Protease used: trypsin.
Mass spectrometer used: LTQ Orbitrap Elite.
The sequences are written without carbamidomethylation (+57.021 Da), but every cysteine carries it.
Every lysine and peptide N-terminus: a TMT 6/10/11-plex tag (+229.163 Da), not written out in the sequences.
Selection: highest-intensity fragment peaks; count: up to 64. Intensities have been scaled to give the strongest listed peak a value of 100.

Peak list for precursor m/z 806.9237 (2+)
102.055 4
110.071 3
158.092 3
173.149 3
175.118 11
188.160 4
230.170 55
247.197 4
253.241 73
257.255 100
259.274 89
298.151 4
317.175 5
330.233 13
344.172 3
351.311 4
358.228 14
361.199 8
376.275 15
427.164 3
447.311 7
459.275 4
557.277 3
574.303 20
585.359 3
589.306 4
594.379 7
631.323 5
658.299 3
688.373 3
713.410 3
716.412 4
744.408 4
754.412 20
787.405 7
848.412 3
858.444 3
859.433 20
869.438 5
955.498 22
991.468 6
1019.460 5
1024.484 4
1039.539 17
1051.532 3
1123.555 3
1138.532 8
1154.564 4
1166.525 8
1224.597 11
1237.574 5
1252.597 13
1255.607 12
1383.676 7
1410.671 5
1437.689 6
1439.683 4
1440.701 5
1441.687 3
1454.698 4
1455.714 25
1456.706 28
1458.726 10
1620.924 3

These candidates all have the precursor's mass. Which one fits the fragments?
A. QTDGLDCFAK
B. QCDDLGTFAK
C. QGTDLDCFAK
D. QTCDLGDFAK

The answer is A.

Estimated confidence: 99%
Annotated peaks: whole tag at 230.170; y4 at 754.412; b6 at 859.433; b3 at 574.303; y7 at 1039.539; y1 at 376.275; b1 at 358.228; a1 at 330.233; y9 at 1255.607; b8 at 1166.525; a8 at 1138.532; y2 at 447.311; y3 at 594.379; a7 at 991.468; y5 at 869.438; b4 at 631.323; b9 at 1237.574; b7 at 1019.460; a5 at 716.412; b5 at 744.408; b2 at 459.275; y8 at 1154.564; b3-NH3 at 557.277